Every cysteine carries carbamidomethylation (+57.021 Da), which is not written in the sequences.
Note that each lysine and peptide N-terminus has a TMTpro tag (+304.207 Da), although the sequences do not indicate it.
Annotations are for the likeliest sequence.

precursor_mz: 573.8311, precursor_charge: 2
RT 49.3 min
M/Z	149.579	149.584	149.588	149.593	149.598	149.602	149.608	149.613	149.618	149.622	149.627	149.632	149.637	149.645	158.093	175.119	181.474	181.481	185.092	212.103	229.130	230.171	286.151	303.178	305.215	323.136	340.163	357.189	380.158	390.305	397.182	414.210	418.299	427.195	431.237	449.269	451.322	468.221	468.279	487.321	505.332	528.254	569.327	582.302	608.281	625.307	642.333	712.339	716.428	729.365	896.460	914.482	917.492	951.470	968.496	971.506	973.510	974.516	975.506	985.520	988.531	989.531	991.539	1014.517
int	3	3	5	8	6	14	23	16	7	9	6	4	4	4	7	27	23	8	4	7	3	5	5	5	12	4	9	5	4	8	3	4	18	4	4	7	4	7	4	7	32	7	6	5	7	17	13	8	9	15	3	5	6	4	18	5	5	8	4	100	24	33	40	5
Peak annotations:
175.119	y1 +R
303.178	y2 +Q
431.237	y3 +Q
642.333	y5 +PN
729.365	y6 +S
418.299	b1 +L
505.332	b2 +S
716.428	b4 +PN
158.093	y1-17
286.151	y2-17
414.210	y3-17
528.254	y4-17
625.307	y5-17
712.339	y6-17
487.321	b2-18
390.305	a1
340.163	int. PNQ
427.195	int. SPNQ
468.221	int. PNQQ
305.215	cleaved tag
Match: LSPNQQR - 99%
Modifications: only the fixed ones
Chemical formula: C42[13C]7H84N14[15N]2O15
Monoisotopic mass: 1145.6478 Da
Error: -0.1 ppm
Explained intensity: 32%
Backbone bonds with an ion: 5 of 6
Protein's organism: Mus musculus
Neutral mass: 1145.648 Da
Stretches of unproven order: P3-N4

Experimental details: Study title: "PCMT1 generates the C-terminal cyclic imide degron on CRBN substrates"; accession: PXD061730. Organisms in this study: Homo sapiens and Mus musculus. The peptides result from digestion with trypsin. Spectra were acquired by HCD fragmentation; the instrument was Orbitrap Eclipse.